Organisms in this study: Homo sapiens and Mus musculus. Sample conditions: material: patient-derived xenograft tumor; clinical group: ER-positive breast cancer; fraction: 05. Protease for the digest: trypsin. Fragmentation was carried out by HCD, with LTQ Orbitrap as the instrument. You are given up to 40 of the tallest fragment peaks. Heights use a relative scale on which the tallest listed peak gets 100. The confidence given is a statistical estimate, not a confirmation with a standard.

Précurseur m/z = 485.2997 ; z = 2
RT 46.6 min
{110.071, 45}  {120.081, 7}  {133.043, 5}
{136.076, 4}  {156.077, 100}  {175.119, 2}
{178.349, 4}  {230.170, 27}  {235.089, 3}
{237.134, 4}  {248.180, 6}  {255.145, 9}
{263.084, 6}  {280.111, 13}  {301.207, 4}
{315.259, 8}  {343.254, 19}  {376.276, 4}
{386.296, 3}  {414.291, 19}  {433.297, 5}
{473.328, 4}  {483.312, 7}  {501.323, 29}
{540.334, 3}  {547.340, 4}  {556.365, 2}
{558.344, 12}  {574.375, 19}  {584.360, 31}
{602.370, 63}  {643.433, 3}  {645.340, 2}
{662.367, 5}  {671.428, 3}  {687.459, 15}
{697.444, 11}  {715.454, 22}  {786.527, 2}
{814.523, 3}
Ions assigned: 156.077 is y1 +H; 255.145 is y2 +V; 343.254 is b1 +(tmt)-L; 414.291 is b2 +A; 501.323 is b3 +S; 602.370 is b4 +T; 715.454 is b5 +L; 814.523 is b6 +V; 237.134 is y2-H2O; 483.312 is b3-H2O; 584.360 is b4-H2O; 697.444 is b5-H2O; 315.259 is a1; 386.296 is a2; 473.328 is a3; 574.375 is a4; 687.459 is a5; 786.527 is a6; 110.071 is imm(H); 230.170 is cleaved tag
Peptide: (tmt)-LASTLVH (confidence 0.80); (tmt)-IASTLVH (confidence 0.20)
The I/L forms fit the peaks equally well.
Measured neutral mass: 968.585 Da